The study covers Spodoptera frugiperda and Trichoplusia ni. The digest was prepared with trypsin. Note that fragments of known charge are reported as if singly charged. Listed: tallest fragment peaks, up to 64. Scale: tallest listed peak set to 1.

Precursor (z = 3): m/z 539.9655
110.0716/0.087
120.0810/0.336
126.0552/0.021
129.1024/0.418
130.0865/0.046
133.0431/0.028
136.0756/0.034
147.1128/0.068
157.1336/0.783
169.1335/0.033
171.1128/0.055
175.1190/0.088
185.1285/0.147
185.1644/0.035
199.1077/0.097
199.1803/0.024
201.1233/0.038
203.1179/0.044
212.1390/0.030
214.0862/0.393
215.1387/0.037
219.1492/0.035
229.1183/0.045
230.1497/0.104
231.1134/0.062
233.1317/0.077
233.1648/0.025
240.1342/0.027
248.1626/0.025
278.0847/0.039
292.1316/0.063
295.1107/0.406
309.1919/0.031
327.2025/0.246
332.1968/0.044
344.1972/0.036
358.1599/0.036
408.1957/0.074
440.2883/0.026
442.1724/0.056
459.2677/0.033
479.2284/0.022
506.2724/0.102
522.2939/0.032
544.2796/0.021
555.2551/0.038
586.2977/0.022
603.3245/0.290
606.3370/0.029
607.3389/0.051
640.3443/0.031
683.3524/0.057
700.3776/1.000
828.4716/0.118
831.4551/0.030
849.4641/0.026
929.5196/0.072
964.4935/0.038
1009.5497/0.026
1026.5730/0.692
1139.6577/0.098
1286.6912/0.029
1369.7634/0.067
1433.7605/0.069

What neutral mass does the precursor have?
The m/z less the proton mass (1.00728), all multiplied by 3, is 1616.875 Da.

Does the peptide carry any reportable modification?
The answer is yes: oxidation on M4.

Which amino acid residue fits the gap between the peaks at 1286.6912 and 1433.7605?
The match is phenylalanine (F): gap 147.0693, residue mass 147.0684.

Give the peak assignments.
700.38	y(6)
157.13	a(2)
1026.57	y(9)
295.11	internal FM(+15.99)
120.08	imm F
603.32	y(5)
327.20	internal PTK
185.13	b(2)
828.47	y(7)
230.15	internal TK
506.27	y(4)
1139.66	y(10)
199.11	internal PT
175.12	y(1)
408.20	internal IFM(+15.99)
929.52	y(8)
1433.76	y(12)
1369.76	y(12)-CH4SO
683.35	y(6)-NH3
171.11	internal PT-CO
332.20	b(3)
640.34	b(12)-NH3++
309.19	internal PTK-H2O
212.14	internal TK-H2O
1286.69	y(11)
1009.55	y(9)-NH3
440.29	internal IPTK
586.30	y(5)-NH3
479.23	b(4)

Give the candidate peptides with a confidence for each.
1) AIFM(+15.99)IPTKPPPSFR (0.99)

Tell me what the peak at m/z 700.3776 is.
At m/z 700.3776: y(6), corresponding to the last 6 residues (PPPSFR), charge 1+.